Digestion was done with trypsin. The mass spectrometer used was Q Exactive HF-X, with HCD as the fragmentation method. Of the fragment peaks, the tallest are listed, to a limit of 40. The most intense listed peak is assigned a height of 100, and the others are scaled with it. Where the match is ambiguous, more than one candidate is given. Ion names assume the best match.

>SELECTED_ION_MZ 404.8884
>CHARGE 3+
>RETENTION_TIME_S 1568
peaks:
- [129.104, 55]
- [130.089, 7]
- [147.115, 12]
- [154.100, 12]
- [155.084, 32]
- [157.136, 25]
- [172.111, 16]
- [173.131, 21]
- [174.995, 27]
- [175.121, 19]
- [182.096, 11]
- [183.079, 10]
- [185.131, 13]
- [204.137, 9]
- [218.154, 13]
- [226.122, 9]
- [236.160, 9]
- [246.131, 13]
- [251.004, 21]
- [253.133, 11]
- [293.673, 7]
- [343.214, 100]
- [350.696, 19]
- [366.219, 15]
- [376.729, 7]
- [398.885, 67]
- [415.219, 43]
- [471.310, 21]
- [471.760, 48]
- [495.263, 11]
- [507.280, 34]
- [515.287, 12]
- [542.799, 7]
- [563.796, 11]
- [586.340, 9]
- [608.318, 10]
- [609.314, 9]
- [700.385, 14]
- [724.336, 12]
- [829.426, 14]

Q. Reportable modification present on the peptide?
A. No, nothing to report.

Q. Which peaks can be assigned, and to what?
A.
- y1 +R, 175.121
- y3 +PA, 343.214
- y3++, 172.111
- y4 +K, 471.310
- y4++, 236.160
- y5 +D, 586.340
- y5++, 293.673
- y6 +N, 700.385
- y6++, 350.696
- y7 +E, 829.426
- y7++, 415.219
- y8++ +L, 471.760
- y9++ +A, 507.280
- y10++ +A, 542.799
- b2-H2O, 182.096
- b2-NH3, 183.079
- b3-H2O, 253.133
- b4-H2O, 366.219
- b5-H2O, 495.263
- b6-H2O, 609.314
- b7-H2O, 724.336
- p-H2O+++, 398.885
- int(AL-CO), 157.136
- int(AL), 185.131

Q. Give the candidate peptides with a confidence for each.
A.
1. QAALENDKPAR (prob. 0.99)

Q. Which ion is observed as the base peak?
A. The ion at m/z 343.214 is y3, corresponding to the last 3 residues (PAR), charge 1+.

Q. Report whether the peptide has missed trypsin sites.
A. Zero.

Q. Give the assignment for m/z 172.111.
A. That's y3++ at m/z 172.111, in other words the last 3 residues (PAR), charge 2+.